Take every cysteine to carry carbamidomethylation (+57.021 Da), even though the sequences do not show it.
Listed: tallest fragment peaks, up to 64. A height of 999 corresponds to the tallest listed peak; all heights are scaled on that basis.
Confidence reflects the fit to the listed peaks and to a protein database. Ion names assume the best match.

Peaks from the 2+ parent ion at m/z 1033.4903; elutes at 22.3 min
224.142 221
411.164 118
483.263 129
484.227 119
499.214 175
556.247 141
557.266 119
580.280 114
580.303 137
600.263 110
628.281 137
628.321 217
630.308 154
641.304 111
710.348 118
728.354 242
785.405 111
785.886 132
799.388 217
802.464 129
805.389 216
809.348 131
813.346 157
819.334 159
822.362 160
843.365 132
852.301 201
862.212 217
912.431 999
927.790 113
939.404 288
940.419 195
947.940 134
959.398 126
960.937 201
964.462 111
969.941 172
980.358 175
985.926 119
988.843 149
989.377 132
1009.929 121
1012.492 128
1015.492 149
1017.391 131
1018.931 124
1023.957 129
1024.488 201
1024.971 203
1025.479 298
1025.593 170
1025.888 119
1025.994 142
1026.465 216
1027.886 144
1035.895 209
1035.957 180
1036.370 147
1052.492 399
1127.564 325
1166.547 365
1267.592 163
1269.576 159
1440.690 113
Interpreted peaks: y(4) at 580.280; b(12)++ at 628.321; b(7)-H2O at 710.348; b(7) at 728.354; b(8) at 799.388; y(16)++ at 912.431; y(7) at 939.404; y(17)-NH3++ at 960.937; precursor-H2O++ at 1024.488; precursor-NH3++ at 1024.971; precursor-NH3++ M+1 at 1025.479; y(8) at 1052.492; b(11) at 1127.564; y(9) at 1166.547; y(10) at 1267.592
Hits:
* KNPESATATNLQACNQYR	90%
Modifications: only the fixed ones; Elemental formula: C84H136N28O31S; Bond coverage: 8 of 17; Observed mass: 2064.966 Da

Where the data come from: The biological source of the sample is Adineta vaga. Conditions of this sample: material: whole animal soluble protein extract. Protease used: trypsin. Instrument: timsTOF Pro.